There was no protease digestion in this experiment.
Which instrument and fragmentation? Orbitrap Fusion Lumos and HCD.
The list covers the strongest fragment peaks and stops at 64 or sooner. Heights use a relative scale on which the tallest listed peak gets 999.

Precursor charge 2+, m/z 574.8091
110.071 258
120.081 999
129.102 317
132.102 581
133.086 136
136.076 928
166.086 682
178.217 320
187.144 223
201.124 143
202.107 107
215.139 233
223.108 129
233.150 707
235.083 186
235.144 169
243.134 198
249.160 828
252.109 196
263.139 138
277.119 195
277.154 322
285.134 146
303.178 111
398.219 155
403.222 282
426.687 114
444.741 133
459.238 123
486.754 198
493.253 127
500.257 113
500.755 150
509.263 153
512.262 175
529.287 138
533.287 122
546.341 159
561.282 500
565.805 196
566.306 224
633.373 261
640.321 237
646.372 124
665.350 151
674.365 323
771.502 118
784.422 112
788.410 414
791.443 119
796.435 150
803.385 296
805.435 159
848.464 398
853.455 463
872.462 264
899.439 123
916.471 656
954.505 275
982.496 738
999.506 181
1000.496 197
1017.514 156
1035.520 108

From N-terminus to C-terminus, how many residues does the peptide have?
It has 9 residues.

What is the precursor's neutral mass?
By the relation M = (m/z − 1.00728) × 2, M is 1147.604 Da.

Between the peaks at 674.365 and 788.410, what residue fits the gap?
Subtraction gives 114.045, which matches the residue mass of asparagine (N) (114.043).

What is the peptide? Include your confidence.
#1 LYFHINQTL: almost certain

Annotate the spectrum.
120.081 Imm-F, 136.076 Imm-Y, 249.160 a2, 233.150 y2, 916.471 b7, 132.102 y1, 561.282 b4, 788.410 b6, 674.365 b5, 277.154 b2, 872.462 y7, 110.071 Imm-H, 215.139 y2-H2O, 566.306 precursor-H2O^2 13C, 1000.496 b8-NH3, 565.805 precursor-H2O^2, 999.506 b8-H2O, 512.262 internal-FHIN, 1017.514 b8, 398.219 internal-FHI, 509.263 b8^2, 285.134 internal-FH, 493.253 internal-HINQ, 646.372 a5, 899.439 b7-NH3, 533.287 a4, 500.257 b8-H2O^2, 1035.520 y8

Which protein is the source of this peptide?
Protein VCF1 (VCF1, Q969W3), residues 162 to 170.

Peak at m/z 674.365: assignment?
Ion b5 is the peak at m/z 674.365: the first 5 residues (LYFHI), charge 1+.

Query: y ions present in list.
y1, y2, y7 and y8.